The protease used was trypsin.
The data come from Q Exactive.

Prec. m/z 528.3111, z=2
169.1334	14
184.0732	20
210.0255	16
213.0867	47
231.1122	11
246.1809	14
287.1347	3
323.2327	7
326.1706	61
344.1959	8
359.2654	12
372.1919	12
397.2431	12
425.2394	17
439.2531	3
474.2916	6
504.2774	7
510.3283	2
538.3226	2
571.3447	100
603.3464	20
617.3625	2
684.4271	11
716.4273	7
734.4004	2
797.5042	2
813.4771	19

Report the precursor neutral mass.
The m/z less the proton mass (1.00728), all multiplied by 2, is 1054.608 Da.

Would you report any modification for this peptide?
Yes, it bears cyclisation to pyroglutamate on the N-terminus.

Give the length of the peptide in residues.
The peptide is 9 residues long.

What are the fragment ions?
y5 (571.3447), int. LPD (326.1706), int. PD (213.0867), int. PDIV (425.2394), y2 (246.1809), b3 (372.1919), y3 (359.2654), y6 (684.4271), a2 (231.1122), a3 (344.1959), y4 (474.2916), int. LLPD (439.2531), y7 (797.5042)

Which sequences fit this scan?
(pyro)-QFLLPDIVK, probability 99%

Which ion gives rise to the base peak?
Identity of m/z 571.3447: y5 - the last 5 residues (PDIVK), charge 1+.